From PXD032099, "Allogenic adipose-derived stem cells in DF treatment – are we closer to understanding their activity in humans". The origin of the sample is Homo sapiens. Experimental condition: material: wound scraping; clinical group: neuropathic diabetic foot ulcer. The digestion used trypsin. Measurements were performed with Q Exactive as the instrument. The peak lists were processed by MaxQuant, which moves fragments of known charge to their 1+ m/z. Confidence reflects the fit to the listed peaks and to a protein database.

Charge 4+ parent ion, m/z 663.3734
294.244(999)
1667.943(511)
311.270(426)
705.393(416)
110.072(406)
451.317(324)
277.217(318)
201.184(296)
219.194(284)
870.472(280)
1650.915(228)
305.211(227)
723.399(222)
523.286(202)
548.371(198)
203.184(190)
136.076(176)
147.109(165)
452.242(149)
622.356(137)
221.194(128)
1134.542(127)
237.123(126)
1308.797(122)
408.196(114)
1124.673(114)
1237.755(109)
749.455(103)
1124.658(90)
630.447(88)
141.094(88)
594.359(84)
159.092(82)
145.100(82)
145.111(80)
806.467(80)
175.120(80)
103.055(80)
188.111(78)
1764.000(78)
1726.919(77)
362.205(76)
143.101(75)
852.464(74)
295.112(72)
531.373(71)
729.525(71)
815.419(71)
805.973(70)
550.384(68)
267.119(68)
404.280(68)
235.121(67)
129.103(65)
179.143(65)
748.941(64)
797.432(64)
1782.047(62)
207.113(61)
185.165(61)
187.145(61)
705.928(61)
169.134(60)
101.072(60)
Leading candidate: [+304.2054]-M[+15.9949]AVTFIGNSTAIQELFK[+304.2054]R - 0.99
Modified residues: an iTRAQ 8-plex tag on the N-terminus, oxidation on M1 and an iTRAQ 8-plex tag on K17 | Share of listed intensity explained: 33% | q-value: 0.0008 | From protein: Tubulin beta chain (TUBB, P07437) | Residues: 363-380 | Species: Homo sapiens | Observed mass: 2649.464 Da | Order not fixed by the main ion series: M1-A2, S9-T10, Q13-K17
Peak annotations:
immonium Q: 101.072
y1: 175.120
intact tag: 305.211
int. TFI: 362.205
b2: 523.286
a3: 594.359
b3: 622.356
b4-18: 705.393
b4: 723.399
y10^2+: 748.941
y11^2+: 805.973
b5-18: 852.464
b5: 870.472
y6: 1124.673
y7: 1237.755
y8: 1308.797
y12-17: 1650.915
y12: 1667.943
y13-17: 1764.000